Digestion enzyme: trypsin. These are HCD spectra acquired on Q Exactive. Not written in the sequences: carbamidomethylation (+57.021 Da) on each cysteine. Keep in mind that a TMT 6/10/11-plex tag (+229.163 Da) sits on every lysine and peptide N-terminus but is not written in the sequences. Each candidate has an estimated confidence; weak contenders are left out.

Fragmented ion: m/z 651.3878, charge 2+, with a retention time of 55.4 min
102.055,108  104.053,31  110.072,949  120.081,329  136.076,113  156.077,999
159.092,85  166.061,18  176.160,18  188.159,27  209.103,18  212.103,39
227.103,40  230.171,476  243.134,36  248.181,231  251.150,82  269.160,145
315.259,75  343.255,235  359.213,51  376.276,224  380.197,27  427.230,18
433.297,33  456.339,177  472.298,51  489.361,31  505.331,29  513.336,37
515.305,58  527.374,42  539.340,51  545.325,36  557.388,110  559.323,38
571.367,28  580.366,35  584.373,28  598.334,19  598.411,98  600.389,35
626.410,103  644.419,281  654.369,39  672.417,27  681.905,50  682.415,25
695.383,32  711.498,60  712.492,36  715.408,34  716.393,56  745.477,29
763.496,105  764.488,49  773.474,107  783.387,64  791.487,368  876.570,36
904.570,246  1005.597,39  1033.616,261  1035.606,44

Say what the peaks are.
y1 +H = 156.077, y2 +L = 269.160, b1 +L = 343.255, b2 +I = 456.339, b3 +T = 557.388, b4 +S = 644.419, b5 +F = 791.487, b6 +L = 904.570, b7 +E = 1033.616, y2-H2O = 251.150, y3-H2O = 380.197, b4-H2O = 626.410, b5-H2O = 773.474, a1 = 315.259, a5 = 763.496, int LE = 243.134, imm E = 102.055, imm H = 110.072, imm F = 120.081, cleaved tag = 230.171

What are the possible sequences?
LITSFLELH (high)

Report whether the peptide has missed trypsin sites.
Missed cleavages: none.